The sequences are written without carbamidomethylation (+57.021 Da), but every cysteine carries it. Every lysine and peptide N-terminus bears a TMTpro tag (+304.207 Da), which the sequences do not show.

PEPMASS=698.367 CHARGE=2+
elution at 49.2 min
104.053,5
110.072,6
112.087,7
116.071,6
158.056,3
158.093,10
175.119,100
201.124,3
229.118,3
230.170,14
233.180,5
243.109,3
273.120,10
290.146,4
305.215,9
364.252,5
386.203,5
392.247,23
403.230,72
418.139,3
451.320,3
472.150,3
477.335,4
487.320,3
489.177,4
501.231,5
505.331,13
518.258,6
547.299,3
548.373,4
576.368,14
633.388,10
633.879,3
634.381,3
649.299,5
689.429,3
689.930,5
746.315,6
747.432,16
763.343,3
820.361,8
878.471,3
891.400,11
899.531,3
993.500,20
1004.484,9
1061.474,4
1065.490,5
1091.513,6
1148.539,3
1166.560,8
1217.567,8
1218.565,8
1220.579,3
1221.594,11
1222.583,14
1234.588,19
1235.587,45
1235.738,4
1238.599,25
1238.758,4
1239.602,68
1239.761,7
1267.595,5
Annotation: y1 175.119; y2 290.146; y3 403.230; y4 518.258; y5 649.299; y6 763.343; y7 820.361; y8 891.400; y9 1004.484; b1 392.247; b2 505.331; b3 576.368; b4 633.388; b5 747.432; b6 878.471; b7 993.500; y1-NH3 158.093; y2-NH3 273.120; y3-NH3 386.203; y4-NH3 501.231; y6-NH3 746.315; b2-H2O 487.320; a1 364.252; a2 477.335; a3 548.373; internal DL-CO 201.124; internal DL 229.118; internal AGN 243.109; internal GNMD 418.139; immonium M 104.053; immonium R-NH3 112.087; whole tag 305.215
Sequence: SIAGNMDLDR (prob. 0.99)
Modifications: only the fixed ones | Elemental formula: C51[13C]7H99N15[15N]2O20S | Bonds covered: 9 of 9 | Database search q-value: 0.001 | Order not fixed by the main ion series: none

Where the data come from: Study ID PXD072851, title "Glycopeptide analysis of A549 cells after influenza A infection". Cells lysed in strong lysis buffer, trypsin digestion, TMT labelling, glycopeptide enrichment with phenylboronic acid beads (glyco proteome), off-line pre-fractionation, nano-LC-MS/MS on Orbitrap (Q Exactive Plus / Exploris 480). Sample conditions: organism: Homo sapiens; influenza A virus; strain: A549; material: cells; fraction: F14. Protease: trypsin. Tandem mass spectra were obtained by HCD.